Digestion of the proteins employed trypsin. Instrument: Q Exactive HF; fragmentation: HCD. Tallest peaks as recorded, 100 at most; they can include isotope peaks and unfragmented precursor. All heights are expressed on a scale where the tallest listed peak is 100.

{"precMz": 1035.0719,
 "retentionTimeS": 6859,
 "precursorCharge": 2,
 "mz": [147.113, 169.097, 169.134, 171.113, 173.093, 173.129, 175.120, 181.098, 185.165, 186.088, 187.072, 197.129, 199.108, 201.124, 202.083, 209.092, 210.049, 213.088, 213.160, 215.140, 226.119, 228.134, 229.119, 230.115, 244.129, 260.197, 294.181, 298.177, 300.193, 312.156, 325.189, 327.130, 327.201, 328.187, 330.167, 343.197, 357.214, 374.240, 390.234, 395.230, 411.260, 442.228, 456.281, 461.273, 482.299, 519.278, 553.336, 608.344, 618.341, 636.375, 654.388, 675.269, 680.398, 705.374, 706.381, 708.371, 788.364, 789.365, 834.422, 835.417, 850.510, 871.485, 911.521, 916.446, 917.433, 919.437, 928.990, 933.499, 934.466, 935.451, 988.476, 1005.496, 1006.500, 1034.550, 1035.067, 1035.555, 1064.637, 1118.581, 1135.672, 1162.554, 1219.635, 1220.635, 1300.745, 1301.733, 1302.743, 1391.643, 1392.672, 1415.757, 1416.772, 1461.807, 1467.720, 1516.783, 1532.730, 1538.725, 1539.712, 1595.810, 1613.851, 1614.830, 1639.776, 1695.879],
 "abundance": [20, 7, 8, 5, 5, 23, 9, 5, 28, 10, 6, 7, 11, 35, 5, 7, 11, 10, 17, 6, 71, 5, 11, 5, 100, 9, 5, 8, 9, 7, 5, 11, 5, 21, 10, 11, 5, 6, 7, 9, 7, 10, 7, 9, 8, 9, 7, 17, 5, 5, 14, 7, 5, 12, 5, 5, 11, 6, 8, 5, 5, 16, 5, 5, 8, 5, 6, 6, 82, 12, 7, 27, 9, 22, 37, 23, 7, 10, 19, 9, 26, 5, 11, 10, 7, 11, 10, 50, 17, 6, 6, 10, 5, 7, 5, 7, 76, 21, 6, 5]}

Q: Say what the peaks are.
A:
y1	147.11
y2	260.20
y3	374.24
y4	461.27
y5	608.34
y8	934.47
y9	1005.50
y10	1118.58
y11	1219.64
y13	1415.76
y13 2+	708.37
y14	1516.78
y15	1613.85
y16 2+	871.49
y17 2+	928.99
b2	213.16
b3	328.19
b4	456.28
b5	553.34
b6	654.39
b8	850.51
b10	1064.64
b11	1135.67
b14	1461.81
b16	1695.88
y3-NH3	357.21
y8-H2O	916.45
y8-NH3	917.43
y9-NH3	988.48
b6-H2O	636.38
a2	185.17
a3	300.19
p 2+	1035.07
int. AP	169.10
int. PV-CO	169.13
int. PT-CO	171.11
int. VT-CO	173.13
int. PT-H2O	181.10
int. PV	197.13
int. PT	199.11
int. VT	201.12
int. SN	202.08
int. TL	215.14
int. NI	228.13
int. DK	244.13
int. TPV	298.18
int. PND	327.13
int. KPT	327.20
int. VDK	343.20
int. PTPV	395.23
int. PVTL	411.26
int. DKPT	442.23
int. PVTLA	482.30
y9 isotope	1006.50
y11 isotope	1220.64
y13 isotope	1416.77

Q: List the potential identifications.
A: LVDKPTPVTLAPNDFSNIK [firm, 99%]

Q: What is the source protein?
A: Coatomer subunit beta (copb-1, Q9TYL9, Caenorhabditis elegans), residues 777 to 795.

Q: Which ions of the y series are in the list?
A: y1, y2, y3, y4, y5, y8, y9, y10, y11, y13, y14, y15, y16 and y17.

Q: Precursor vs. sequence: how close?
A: Theoretical m/z = 1035.0675, thus error = +4.2 ppm.